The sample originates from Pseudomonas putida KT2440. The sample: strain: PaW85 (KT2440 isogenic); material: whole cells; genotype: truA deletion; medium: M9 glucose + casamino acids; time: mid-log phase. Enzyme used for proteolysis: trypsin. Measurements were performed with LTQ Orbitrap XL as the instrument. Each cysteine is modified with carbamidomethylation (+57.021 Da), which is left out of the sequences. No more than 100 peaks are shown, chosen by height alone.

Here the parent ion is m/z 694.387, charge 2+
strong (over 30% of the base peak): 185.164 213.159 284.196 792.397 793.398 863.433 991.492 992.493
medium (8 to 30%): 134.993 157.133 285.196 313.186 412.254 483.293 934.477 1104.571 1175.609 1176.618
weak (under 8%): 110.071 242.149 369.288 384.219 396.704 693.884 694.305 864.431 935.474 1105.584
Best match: IVAIGAAPAGFSASR
Estimated probability: 65%
Next best: IVALGAAPAGFSASR [25%]
I/L variants: identical fragment masses.
Measured neutral mass: 1386.759 Da
Marked peaks under the best match:
ion	m/z
y8	792.40
y8 2+	396.70
y9	863.43
y10	934.48
y11	991.49
y12	1104.57
y13	1175.61
b2	213.16
b3	284.20
a2	185.16
int. AIG	242.15
int. AIGA	313.19
b3 isotope	285.20
y8 isotope	793.40
y9 isotope	864.43
y10 isotope	935.47
y11 isotope	992.49
y12 isotope	1105.58
y13 isotope	1176.62